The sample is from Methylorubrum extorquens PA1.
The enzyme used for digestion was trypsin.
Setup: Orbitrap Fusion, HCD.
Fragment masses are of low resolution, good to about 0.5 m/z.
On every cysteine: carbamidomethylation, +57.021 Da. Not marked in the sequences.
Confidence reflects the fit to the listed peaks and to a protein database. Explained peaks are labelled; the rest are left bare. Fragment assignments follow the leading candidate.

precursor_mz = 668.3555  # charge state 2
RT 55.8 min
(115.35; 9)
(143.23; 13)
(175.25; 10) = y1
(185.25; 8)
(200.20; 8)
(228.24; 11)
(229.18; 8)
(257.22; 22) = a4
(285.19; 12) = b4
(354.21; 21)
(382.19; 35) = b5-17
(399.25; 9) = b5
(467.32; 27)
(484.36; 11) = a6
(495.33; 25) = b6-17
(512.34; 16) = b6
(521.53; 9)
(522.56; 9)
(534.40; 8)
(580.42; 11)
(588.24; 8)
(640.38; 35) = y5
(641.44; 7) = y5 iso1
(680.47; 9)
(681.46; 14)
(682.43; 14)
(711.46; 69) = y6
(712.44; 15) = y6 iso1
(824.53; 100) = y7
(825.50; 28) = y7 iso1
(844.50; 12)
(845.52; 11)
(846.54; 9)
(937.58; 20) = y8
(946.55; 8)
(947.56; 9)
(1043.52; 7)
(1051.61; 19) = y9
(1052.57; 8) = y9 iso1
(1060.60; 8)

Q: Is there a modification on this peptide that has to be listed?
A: No, there is none to report.

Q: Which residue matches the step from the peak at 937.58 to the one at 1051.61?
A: That is a gap of 114.03, so it matches asparagine (N) (residue mass 114.04).

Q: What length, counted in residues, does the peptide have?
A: 13 amino acid residues.

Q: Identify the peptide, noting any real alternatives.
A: GGGLNILASNTYR
Confidence: firm

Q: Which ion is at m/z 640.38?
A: The m/z 640.38 peak is y5, meaning the last 5 residues (SNTYR), charge 1+.

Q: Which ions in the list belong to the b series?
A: b4, b5 and b6.

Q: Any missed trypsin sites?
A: Zero missed sites.

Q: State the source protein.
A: CoxB-like protein (TK0001_1603, A0A2N9ALJ1), residues 163 to 175 (other genes whose proteins hold it: 1).